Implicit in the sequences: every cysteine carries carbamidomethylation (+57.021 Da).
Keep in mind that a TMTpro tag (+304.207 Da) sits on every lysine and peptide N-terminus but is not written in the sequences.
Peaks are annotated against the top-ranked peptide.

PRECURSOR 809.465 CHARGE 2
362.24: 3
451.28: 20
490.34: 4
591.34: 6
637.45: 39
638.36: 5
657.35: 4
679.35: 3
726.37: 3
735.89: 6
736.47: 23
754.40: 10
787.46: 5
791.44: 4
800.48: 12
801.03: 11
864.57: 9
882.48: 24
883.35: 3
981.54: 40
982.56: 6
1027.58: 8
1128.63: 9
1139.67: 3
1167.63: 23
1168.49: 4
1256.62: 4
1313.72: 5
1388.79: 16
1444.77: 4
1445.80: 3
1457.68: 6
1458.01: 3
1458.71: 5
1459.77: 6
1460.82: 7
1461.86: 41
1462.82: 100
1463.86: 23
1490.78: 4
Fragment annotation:
451.28,y1 +K
637.45,y2 +W
736.47,y3 +V
864.57,y4 +Q
1027.58,y5 +Y
1128.63,y6 +T
1256.62,y7 +Q
362.24,b1 +G
490.34,b2 +Q
591.34,b3 +T
754.40,b4 +Y
882.48,b5 +Q
981.54,b6 +V
1167.63,b7 +W
726.37,a4
1139.67,a7
800.48,prec-H2O++
638.36,y2 isotope
883.35,b5 isotope
982.56,b6 isotope
1168.49,b7 isotope
Candidate: GQTYQVWK
How sure: firm, 99%
Competing matches: none
Mods: only the fixed ones; Chemical formula: C63[13C]14H118N14[15N]4O19; Calculated mass: 1616.9172 Da; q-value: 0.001; Taxon: Streptomyces formicae; Neutral mass: 1616.915 Da; Cleavage: one end was not made by the enzyme

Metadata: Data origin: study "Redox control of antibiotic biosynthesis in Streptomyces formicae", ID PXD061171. The sample was taken from Streptomyces formicae. Conditions of this sample: material: whole-cell biomass; medium: SFM agar; time: 5 days growth. Digestion protease: trypsin. The instrument was Orbitrap Eclipse, and the fragmentation method was CID. Expect fragment mass errors of up to 0.5 m/z.